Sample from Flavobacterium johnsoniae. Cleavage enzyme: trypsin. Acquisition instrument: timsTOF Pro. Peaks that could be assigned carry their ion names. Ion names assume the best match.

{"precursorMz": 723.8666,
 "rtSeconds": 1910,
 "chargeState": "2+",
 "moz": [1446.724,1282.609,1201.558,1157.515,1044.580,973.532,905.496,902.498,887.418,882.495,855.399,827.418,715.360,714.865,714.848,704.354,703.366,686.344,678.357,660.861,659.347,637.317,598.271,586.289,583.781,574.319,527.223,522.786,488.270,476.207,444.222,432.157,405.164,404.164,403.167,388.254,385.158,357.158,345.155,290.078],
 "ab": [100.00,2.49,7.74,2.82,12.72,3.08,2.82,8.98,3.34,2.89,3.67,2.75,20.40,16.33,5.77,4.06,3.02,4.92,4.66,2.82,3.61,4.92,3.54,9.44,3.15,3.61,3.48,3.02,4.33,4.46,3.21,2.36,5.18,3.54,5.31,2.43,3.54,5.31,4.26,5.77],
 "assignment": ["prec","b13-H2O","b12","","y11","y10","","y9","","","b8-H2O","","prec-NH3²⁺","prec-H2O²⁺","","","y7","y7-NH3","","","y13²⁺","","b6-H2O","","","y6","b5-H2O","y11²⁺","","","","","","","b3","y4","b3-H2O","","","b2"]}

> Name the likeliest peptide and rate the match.
EC(cam)LAAAKEEGAAVK
How sure: almost certain

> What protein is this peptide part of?
Small ribosomal subunit protein uS7 (rpsG, A5FMY4), residues 125 to 138.